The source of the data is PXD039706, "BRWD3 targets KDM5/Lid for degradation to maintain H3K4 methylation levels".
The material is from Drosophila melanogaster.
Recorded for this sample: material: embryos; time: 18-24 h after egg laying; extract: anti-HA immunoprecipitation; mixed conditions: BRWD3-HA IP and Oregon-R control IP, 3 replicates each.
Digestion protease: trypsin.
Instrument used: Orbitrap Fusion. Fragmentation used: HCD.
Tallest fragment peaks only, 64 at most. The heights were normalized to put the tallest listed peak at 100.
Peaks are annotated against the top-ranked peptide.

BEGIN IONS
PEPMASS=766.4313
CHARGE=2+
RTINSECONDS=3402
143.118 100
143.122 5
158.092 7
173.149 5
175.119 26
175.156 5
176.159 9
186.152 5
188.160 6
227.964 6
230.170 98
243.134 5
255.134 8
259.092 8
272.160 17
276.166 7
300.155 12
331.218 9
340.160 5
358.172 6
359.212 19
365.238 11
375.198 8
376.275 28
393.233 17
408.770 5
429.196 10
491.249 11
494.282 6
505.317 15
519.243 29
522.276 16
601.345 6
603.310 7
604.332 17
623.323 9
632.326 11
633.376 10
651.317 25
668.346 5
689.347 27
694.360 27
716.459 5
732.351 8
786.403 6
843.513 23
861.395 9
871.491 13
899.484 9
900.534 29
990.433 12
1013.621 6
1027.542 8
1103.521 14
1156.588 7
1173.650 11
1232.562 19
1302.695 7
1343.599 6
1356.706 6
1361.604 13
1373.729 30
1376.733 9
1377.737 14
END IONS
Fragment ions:
- 376.28: y1 +K(tmt)
- 505.32: y2 +E
- 633.38: y3 +Q
- 843.51: y5 +PL
- 900.53: y6 +G
- 1013.62: y7 +L
- 1173.65: y8 +C(cam)
- 359.21: b1 +(tmt)-E
- 519.24: b2 +C(cam)
- 632.33: b3 +L
- 689.35: b4 +G
- 786.40: b5 +P
- 899.48: b6 +L
- 1027.54: b7 +Q
- 1156.59: b8 +E
- 331.22: a1
- 491.25: a2
- 604.33: a3
- 871.49: a6
- 230.17: cleaved tag
Candidate peptides:
1. (tmt)-EC(cam)LGPLQEK(tmt) (confidence 99%)
Modifications: a TMT 6/10/11-plex tag on the N-terminus, carbamidomethylation on C2 and a TMT 6/10/11-plex tag on K9; Molecular formula: C61[13C]8H116N14[15N]2O20S; Error: -0.1 ppm; Share of listed intensity explained: 41%; Backbone bonds with an ion: 8 of 8; Protein: Importin-9 (Ipo9, Q9VGP4); Protein's organism: Drosophila melanogaster; Neutral mass: 1530.848 Da; Residues the ladder does not order: none